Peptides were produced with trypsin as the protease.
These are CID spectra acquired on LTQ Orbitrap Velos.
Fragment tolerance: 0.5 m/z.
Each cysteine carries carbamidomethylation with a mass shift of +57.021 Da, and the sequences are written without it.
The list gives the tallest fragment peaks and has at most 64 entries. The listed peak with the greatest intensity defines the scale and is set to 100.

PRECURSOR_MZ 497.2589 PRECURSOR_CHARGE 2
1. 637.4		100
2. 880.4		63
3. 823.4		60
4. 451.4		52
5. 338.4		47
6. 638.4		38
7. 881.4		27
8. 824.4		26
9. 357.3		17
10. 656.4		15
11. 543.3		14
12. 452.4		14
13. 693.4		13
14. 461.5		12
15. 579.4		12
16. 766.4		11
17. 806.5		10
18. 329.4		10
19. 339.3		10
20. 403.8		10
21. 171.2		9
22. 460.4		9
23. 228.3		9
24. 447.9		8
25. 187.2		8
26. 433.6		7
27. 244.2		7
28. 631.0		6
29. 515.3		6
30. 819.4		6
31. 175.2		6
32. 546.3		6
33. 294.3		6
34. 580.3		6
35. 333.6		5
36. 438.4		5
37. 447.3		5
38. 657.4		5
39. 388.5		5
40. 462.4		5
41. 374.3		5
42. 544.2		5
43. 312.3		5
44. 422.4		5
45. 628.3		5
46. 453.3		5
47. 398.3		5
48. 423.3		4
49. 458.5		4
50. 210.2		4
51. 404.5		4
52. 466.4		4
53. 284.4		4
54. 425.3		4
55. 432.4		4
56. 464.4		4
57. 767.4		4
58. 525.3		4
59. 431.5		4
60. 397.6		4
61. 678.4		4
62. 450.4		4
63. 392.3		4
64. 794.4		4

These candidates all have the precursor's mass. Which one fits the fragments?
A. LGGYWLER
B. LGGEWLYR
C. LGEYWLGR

Answer: B
Number of matched b and y ions: 7 for A, 13 for B and 5 for C.

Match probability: 99%
Ions assigned:
  171.2 b2
  175.2 y1
  210.2 b3-H2O
  228.3 b3
  338.4 y2
  357.3 b4
  451.4 y3
  452.4 y3 13C
  515.3 a5
  525.3 b5-H2O
  543.3 b5
  544.2 b5 13C
  637.4 y4
  638.4 y4 13C
  656.4 b6
  657.4 b6 13C
  766.4 y5
  767.4 y5 13C
  806.5 y6-NH3
  819.4 b7
  823.4 y6
  824.4 y6 13C
  880.4 y7
  881.4 y7 13C